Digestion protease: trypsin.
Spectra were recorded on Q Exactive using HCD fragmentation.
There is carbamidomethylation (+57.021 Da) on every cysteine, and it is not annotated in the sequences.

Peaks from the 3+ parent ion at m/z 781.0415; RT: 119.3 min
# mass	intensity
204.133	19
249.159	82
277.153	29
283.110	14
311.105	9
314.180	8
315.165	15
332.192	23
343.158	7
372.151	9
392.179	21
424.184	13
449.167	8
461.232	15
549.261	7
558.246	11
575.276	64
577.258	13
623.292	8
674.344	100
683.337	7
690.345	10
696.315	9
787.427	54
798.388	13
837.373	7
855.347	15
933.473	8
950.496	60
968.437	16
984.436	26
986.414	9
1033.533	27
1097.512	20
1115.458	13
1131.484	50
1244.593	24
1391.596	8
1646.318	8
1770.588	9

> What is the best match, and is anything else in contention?
YIDYKDADFLM[Oxidation]YLVNEQGK [secure, 99%]

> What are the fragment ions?
204.13 (y2+), 249.16 (a2+), 277.15 (b2+), 283.11 (int(M[Oxidation]Y-CO)), 311.11 (int(M[Oxidation]Y)), 314.18 (y3-H2O+), 315.17 (y3-NH3+), 332.19 (y3+), 343.16 (int(VNE)), 372.15 (int(NEQ)), 392.18 (b3+), 449.17 (int(DADF)), 461.23 (y4+), 549.26 (y9++), 558.25 (y5-NH3+), 575.28 (y5+), 674.34 (y6+), 683.34 (b5+), 696.32 (b11++), 787.43 (y7+), 933.47 (y8-NH3+), 950.50 (y8+), 984.44 (b8+), 1033.53 (y9-CH4SO+), 1097.51 (y9+), 1131.48 (b9+), 1244.59 (b10+), 1391.60 (b11+)